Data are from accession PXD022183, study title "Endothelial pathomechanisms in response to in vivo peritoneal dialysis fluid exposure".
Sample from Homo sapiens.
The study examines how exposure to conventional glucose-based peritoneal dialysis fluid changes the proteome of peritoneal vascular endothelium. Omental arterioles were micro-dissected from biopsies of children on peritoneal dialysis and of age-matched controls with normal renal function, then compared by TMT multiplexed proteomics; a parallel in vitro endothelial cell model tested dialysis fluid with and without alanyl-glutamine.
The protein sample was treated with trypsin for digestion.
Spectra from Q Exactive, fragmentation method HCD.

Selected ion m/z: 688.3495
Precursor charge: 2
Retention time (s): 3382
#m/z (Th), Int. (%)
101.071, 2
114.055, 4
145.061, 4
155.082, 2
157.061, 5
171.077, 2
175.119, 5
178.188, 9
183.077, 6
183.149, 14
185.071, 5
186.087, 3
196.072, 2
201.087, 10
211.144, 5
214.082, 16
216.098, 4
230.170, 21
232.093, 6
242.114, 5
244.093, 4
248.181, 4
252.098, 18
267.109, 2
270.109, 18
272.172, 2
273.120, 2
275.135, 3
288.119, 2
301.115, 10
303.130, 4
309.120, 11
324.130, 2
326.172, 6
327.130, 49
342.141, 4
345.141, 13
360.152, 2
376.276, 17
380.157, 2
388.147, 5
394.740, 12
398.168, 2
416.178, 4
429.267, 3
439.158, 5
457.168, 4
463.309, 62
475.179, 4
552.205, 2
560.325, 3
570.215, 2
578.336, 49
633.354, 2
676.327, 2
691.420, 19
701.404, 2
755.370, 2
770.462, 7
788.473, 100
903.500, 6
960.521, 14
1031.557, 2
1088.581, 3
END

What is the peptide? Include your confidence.
1) [+42.0106]-ASSGAGDPLDSK[+229.1629] (0.99)

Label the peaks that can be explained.
114.055: b1
145.061: internal SG
183.077: b2-H2O
183.149: internal PL-CO
186.087: internal GAG
201.087: b2
211.144: internal PL
214.082: internal SSG-H2O
216.098: internal SGA
230.170: intact tag
232.093: internal SSG
244.093: internal AGD
270.109: b3-H2O
273.120: internal SGAG
288.119: b3
301.115: internal GAGD
303.130: internal SSGA
326.172: internal DPL
327.130: b4-H2O
345.141: b4
376.276: y1
398.168: b5-H2O
416.178: b5
463.309: y2
560.325: y3-H2O
570.215: b7-H2O
578.336: y3
691.420: y4
770.462: y5-H2O
788.473: y5
903.500: y6
960.521: y7
1031.557: y8
1088.581: y9

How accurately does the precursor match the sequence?
The theoretical m/z is 688.3488, which gives an error of +1.1 ppm.

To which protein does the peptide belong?
Cytochrome c oxidase assembly factor 3 homolog, mitochondrial (COA3, Q9Y2R0), residues 2 to 13.

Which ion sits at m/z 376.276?
The ion y1 gives the peak at m/z 376.276; it corresponds to the last residue (K), charge 1+.

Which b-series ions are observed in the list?
b1, b2, b3, b4 and b5.